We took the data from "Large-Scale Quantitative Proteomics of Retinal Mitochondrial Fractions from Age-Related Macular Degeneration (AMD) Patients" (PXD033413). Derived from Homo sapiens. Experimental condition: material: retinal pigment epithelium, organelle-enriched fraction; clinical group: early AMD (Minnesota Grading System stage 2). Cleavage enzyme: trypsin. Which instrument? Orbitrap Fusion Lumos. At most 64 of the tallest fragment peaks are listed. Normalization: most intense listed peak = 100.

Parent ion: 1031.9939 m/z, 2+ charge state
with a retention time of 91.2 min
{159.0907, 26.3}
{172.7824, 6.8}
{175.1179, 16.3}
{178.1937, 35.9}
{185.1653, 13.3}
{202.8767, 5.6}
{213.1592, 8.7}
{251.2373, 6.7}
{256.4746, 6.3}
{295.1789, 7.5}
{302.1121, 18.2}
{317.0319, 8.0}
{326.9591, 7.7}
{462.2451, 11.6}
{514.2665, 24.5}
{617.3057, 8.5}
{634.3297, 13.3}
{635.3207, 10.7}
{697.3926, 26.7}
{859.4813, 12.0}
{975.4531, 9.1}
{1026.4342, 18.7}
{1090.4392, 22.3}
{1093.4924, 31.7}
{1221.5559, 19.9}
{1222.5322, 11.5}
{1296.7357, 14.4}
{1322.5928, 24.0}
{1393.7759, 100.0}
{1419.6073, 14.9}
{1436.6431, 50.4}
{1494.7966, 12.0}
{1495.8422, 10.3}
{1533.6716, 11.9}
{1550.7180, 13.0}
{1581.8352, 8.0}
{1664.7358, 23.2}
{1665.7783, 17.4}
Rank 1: VLWDINTQSNEETAGMVR, 0.99
Mods: none
Elemental formula: C87H139N25O31S
Share of listed intensity explained: 44%
Backbone bonds with an ion: 10 of 17
From protein: Retinol dehydrogenase 10 (RDH10, Q8IZV5)
Species: Homo sapiens
Neutral mass: 2061.973 Da
Peptide ends: one end was not made by the enzyme
Order not shown by the fragments: V1-L2, S9-E12, T13-A14, G15-V17
Peak annotations: immonium W (159.0907), y(1) (175.1179), a(2) (185.1653), b(2) (213.1592), internal-WD (302.1121), y(4) (462.2451), b(4) (514.2665), y(6)-NH3 (617.3057), y(6) (634.3297), y(10) (1093.4924), y(11) (1221.5559), y(12) (1322.5928), y(13)-NH3 (1419.6073), y(13) (1436.6431), y(15) (1664.7358)